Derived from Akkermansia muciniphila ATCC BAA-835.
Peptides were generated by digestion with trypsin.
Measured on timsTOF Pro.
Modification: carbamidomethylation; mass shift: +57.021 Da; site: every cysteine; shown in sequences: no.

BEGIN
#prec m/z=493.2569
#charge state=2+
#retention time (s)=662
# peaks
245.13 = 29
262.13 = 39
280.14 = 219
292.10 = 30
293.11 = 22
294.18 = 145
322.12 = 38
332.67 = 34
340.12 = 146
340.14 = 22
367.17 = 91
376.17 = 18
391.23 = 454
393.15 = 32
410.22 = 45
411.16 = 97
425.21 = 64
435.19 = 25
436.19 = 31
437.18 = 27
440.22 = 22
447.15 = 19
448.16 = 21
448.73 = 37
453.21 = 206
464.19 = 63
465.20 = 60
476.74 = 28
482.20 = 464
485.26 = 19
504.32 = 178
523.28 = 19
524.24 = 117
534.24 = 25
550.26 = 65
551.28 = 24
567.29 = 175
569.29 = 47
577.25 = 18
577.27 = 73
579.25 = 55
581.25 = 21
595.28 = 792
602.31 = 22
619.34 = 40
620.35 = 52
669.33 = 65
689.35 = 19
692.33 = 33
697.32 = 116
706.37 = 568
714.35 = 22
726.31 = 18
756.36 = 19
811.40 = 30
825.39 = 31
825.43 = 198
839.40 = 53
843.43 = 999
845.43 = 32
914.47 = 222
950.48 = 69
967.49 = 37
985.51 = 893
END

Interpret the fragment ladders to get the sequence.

The uncharged mass of the precursor at m/z 493.2569 (2+) is 984.499 Da.

With water plus a proton (19.018) as the starting point, the y ladder from the C-terminus reads:
y2 294.18: +275.16 = a gap that fits F + K (order open)
y3 391.23: +97.05 = P
y4 504.32: +113.09 = L/I
y5 619.34: +115.02 = D
y6 706.37: +87.03 = S
y7 843.43: +137.06 = H
y8 914.47: +71.04 = A
MH+ minus the last y ion: 71.04 = A

b series (read from the N-terminus; start 1.007, a proton):
b? 280.14: +279.13 = an unread stretch
b? 367.17: +87.03 = S
b? 482.20: +115.03 = D
b? 595.28: +113.08 = L/I
b? 692.33: +97.05 = P
b? 839.40: +147.07 = F
Subtracting water and the last b ion from MH+: 128.10 = K

AAHSDIPFK matches; calculated mass 984.503 Da. The masses do not tell L from I, so that choice is not read from the ladders.

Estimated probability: 99%
What each peak is:
294.18 → y2
391.23 → y3
504.32 → y4
619.34 → y5
706.37 → y6
843.43 → y7
914.47 → y8
280.14 → b3
367.17 → b4
482.20 → b5
595.28 → b6
692.33 → b7
839.40 → b8
689.35 → y6-NH3
825.43 → y7-H2O
448.73 → y8-H2O 2+
262.13 → b3-H2O
464.19 → b5-H2O
577.27 → b6-H2O
811.40 → a8
985.51 → parent
245.13 → internal PF
322.12 → internal HSD-H2O
340.12 → internal HSD
411.16 → internal AHSD
453.21 → internal HSDI